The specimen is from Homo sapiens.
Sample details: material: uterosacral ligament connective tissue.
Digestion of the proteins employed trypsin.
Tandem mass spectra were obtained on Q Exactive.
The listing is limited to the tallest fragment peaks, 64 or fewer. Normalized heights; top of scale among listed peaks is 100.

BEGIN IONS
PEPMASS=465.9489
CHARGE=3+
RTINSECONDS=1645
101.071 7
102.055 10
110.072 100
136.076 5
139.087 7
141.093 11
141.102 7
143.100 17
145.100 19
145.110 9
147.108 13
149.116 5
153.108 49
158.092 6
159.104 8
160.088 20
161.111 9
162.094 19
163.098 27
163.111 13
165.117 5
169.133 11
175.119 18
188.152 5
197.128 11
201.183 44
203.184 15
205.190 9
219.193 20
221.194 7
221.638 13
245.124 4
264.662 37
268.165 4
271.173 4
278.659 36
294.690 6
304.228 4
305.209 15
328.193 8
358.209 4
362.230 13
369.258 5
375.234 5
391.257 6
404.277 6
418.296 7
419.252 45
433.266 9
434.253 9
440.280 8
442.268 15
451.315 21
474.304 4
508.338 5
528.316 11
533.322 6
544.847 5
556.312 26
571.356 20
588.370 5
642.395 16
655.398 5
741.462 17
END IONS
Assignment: [+304.2054]-GGHVVAPVLSR - near certain, 99%
Chemical formula: C55[13C]7H106N19[15N]O16
Error: -3.7 ppm
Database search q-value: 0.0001
Observed mass: 1394.825 Da
Order not shown by the fragments: L9-S10
Fragment assignments: {"immonium H": 110.072, "y1-17": 158.092, "y1": 175.119, "y2-17": 245.124, "internal VAP": 268.165, "b3(2+)": 278.659, "b4(2+)": 328.193, "y3-17": 358.209, "b1": 362.230, "y3": 375.234, "a2": 391.257, "b2": 419.252, "y4": 474.304, "a3": 528.316, "b3": 556.312, "y5": 571.356, "y6": 642.395, "y7": 741.462}